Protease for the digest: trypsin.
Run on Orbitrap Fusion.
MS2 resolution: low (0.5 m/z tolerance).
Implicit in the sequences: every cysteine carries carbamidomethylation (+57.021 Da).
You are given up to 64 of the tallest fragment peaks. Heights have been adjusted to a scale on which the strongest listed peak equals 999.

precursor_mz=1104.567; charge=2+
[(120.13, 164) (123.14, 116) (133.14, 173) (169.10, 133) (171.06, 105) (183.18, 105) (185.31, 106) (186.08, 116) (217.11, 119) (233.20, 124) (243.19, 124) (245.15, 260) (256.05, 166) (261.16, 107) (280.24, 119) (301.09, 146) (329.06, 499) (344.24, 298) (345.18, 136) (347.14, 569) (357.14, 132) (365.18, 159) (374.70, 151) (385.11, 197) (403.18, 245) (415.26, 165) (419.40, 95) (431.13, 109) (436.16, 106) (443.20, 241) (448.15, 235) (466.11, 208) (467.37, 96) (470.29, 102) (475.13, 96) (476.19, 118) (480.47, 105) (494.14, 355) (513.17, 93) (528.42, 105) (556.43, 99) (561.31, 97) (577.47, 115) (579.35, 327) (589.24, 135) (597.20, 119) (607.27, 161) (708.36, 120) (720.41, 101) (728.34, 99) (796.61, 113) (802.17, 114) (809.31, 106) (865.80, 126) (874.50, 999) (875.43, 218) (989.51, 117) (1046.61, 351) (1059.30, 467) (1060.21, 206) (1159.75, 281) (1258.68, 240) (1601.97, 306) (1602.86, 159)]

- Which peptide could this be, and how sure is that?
  EGCFIPFVVLGDPSLETSIK
Confidence in the match: 0.95

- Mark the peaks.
  imm F 120.13
b(2)-H2O 169.10
y(2)-NH3 243.19
b(3)-H2O 329.06
b(3) or y(3) 347.14
y(4) 448.15
a(4) 466.11
b(4)-H2O 476.19
b(4) 494.14
y(5) 577.47
a(5) 579.35
b(5)-H2O 589.24
b(5) 607.27
y(8) 874.50
y(8) isotope 875.43
y(9) 989.51
y(10) 1046.61
y(11) 1159.75
y(12) 1258.68
y(15) 1601.97
y(15) isotope 1602.86